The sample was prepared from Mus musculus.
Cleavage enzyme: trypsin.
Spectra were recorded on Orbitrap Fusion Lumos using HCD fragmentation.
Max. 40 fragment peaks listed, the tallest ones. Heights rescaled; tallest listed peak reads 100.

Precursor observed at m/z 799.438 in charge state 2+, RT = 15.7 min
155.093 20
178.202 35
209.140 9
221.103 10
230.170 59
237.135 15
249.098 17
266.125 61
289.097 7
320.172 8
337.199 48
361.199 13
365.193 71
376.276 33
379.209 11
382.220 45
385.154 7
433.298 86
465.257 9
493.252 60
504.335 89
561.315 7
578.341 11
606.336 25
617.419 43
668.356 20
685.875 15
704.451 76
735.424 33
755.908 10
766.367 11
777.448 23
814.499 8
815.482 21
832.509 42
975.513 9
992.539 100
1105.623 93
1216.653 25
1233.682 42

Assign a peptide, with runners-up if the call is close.
GAVHQLC[+57.0215]QSLAGK[+229.1629]
Est. probability: 99%

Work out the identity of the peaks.
y1 at 376.276, y2 at 433.298, y3 at 504.335, y4 at 617.419, y5 at 704.451, y6 at 832.509, y7 at 992.539, y8 at 1105.623, y9 at 1233.682, y10++ at 685.875, b4 at 365.193, b5 at 493.252, b6 at 606.336, b7 at 766.367, y6-H2O at 814.499, y6-NH3 at 815.482, y7-NH3 at 975.513, y9-NH3 at 1216.653, a4 at 337.199, a5 at 465.257, a6 at 578.341, internal VH-CO at 209.140, internal VH at 237.135, internal HQ at 266.125, internal C[+57.0215]Q at 289.097, internal HQL at 379.209, cleaved tag at 230.170

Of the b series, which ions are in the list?
b4, b5, b6 and b7.